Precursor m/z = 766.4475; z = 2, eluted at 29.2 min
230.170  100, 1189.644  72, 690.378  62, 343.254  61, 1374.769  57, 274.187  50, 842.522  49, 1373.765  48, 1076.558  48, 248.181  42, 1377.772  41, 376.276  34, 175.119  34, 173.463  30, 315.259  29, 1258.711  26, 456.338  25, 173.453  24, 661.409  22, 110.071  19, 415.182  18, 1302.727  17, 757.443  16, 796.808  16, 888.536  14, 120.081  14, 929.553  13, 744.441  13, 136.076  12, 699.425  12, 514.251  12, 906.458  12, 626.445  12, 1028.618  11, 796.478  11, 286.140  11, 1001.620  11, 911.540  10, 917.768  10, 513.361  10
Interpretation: (tmt)-ILGLTDSVTEVR
Posterior probability: 99%
Molecular formula: C64[13C]4H119N16[15N]O22; Explained intensity: 57%; Cleavages seen: 9 of 11; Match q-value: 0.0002; Neutral mass: 1530.880 Da
Fragment assignments:
- y1, 175.119
- y2, 274.187
- y6, 690.378
- y8, 906.458
- y10, 1076.558
- y11, 1189.644
- b1, 343.254
- b2, 456.338
- b3, 513.361
- b4, 626.445
- b6, 842.522
- b7, 929.553
- b8, 1028.618
- b10, 1258.711
- b7-H2O, 911.540
- a1, 315.259
- p-H2O^2, 757.443
- cleaved tag, 230.170

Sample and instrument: Sample organism: Homo sapiens. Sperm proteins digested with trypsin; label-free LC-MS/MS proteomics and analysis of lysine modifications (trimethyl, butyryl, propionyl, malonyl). Conditions of this sample: material: sperm from semen; clinical group: normal. Cleaved with trypsin. Acquisition: HCD on Orbitrap Fusion.